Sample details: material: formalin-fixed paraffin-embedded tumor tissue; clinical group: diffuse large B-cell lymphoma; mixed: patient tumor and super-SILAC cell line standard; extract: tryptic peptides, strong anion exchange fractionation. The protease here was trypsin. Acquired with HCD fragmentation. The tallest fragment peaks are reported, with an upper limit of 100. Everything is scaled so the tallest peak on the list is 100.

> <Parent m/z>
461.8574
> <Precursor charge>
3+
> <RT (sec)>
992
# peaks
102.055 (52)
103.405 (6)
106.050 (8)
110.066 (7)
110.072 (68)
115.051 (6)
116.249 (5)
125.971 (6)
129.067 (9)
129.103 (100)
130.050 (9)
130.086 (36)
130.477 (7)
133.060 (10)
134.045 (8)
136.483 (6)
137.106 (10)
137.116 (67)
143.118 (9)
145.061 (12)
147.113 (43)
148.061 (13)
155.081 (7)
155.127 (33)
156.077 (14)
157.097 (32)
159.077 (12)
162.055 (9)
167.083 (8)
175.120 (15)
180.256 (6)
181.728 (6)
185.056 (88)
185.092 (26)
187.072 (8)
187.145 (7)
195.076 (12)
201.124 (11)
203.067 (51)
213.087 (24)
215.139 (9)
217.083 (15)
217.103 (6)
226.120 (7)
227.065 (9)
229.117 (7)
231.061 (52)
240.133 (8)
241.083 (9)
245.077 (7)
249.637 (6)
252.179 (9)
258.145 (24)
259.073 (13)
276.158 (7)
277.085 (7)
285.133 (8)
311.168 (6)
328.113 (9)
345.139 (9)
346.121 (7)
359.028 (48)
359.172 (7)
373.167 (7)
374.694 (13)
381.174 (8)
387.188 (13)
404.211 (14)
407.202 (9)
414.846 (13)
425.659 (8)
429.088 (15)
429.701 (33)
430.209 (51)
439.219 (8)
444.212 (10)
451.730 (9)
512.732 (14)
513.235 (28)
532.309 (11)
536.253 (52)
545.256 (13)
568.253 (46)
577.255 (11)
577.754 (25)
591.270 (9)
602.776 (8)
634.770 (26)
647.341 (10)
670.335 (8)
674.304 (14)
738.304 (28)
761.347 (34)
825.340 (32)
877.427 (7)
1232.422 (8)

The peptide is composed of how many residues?
Residue count: 11.

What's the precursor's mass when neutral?
Neutral mass = 3 × (m/z − 1.00728) = 1382.550 Da.

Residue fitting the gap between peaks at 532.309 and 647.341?
The gap comes to 115.032. The residue that fits is aspartate (D), residue mass 115.027.

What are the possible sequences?
* DDEM(ox)ETDKQEK (very high, 99%)

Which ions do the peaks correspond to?
102.055 = imm(E) | 129.103 = y1-H2O | 130.086 = y1-NH3 | 147.113 = y1 | 203.067 = a2 | 231.061 = b2 | 258.145 = y2-H2O | 276.158 = y2 | 374.694 = y6^2 | 387.188 = y3-NH3 | 404.211 = y3 | 430.209 = y7-H2O^2 | 439.219 = y7^2 | 512.732 = y8^2 | 532.309 = y4 | 545.256 = y9-CH4SO^2 | 568.253 = y9-H2O^2 | 577.255 = y9^2 | 634.770 = y10^2 | 647.341 = y5 | 877.427 = y7

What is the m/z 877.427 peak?
Assignment for m/z 877.427: y7, i.e. the last 7 residues (ETDKQEK), charge 1+.

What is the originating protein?
Proteasome activator complex subunit 2 (PSME2, Q9UL46), residues 75 to 85.